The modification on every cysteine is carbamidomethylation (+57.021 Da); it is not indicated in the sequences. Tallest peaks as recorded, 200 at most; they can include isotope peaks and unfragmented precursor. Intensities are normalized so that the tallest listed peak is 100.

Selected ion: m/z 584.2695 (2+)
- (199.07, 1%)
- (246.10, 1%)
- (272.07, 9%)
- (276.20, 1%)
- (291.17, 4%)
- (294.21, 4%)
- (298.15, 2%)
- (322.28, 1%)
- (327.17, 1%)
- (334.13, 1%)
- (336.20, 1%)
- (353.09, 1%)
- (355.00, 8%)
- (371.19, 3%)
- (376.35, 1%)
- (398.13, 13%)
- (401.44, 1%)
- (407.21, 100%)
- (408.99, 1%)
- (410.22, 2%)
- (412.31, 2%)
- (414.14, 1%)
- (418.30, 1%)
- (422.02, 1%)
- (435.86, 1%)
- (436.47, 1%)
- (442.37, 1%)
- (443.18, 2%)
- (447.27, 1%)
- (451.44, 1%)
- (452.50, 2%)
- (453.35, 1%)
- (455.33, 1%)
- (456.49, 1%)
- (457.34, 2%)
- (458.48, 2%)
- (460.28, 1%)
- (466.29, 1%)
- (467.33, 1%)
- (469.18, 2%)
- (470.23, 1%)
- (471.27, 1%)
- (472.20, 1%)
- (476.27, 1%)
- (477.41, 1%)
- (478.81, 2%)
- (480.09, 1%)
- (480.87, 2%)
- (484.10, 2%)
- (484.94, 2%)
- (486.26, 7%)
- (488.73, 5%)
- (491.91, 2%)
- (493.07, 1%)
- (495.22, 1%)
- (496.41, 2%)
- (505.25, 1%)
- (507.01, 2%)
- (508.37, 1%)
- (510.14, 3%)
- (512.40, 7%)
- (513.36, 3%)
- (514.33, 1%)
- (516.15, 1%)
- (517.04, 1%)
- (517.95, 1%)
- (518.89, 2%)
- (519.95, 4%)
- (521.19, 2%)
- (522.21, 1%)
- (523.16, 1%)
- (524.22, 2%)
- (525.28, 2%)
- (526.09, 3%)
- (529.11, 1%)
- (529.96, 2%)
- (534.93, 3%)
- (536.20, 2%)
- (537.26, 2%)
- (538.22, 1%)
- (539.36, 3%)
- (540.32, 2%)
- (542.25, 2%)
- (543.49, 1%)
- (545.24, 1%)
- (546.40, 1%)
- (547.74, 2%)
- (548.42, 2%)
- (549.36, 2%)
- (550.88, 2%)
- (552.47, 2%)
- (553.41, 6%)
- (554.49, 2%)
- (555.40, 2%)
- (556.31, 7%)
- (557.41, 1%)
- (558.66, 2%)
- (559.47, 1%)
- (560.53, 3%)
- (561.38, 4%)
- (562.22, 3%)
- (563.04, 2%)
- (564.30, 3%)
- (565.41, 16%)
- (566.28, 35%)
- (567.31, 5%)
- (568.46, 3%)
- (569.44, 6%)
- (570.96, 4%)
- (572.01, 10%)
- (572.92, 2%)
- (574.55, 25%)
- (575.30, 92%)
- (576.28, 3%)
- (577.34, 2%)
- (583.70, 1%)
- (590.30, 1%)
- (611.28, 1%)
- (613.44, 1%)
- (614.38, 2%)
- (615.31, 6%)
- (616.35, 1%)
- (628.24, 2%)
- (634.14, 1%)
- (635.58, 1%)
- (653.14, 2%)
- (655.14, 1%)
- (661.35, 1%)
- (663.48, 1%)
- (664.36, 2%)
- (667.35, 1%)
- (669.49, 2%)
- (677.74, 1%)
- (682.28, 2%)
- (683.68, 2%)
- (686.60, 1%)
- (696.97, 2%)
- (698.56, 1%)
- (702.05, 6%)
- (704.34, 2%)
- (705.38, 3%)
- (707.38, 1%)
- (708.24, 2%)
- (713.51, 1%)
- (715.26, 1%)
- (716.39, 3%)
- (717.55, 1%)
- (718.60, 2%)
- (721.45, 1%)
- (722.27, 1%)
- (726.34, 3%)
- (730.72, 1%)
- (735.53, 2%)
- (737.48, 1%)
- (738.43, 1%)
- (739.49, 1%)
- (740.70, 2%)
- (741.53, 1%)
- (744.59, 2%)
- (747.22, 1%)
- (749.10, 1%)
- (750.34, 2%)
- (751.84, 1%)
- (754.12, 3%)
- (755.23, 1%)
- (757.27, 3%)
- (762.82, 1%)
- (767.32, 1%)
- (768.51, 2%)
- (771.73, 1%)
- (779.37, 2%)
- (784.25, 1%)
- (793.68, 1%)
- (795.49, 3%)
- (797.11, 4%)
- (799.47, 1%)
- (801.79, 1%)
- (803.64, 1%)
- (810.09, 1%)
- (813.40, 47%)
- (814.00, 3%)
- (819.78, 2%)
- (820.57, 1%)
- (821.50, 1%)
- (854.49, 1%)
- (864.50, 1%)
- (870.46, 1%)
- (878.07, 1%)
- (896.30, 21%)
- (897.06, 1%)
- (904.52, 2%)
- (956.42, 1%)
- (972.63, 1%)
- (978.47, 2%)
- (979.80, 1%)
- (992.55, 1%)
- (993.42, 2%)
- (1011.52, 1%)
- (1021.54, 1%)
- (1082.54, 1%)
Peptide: [+27.9949]-YYPTEDVPR 90%
Mods: formylation on the N-terminus | Molecular formula: C53H74N12O18 | Theoretical neutral mass: 1166.5244 Da | Precursor mass error: +0.0 ppm | Explained intensity: 43% | Bond coverage: 6 of 8 | Order not fixed by the main ion series: Y1-Y2, P8-R9
Labelled peaks: 407.21 y7 2+, 575.30 parent-H2O 2+, 813.40 y7, 896.30 b7, 398.13 y7-H2O 2+, 272.07 y2, 355.00 b2, 486.26 y4, 615.31 y5, 716.39 y6, 371.19 y3, 616.35 y5 iso1, 717.55 y6 iso1

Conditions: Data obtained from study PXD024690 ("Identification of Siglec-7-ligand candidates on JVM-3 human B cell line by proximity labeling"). In terms of species, the sample is from Homo sapiens. Recorded for this sample: strain: JVM-3; material: cells; treatment: Siglec-7(R124A)-Fc binding-deficient control bait; extract: streptavidin pull-down of proximity-biotinylated proteins. Digestion of the proteins employed trypsin. Instrument: LTQ Orbitrap Elite (fragmentation by CID). Fragments were measured at unit resolution, so match them within 0.5 m/z.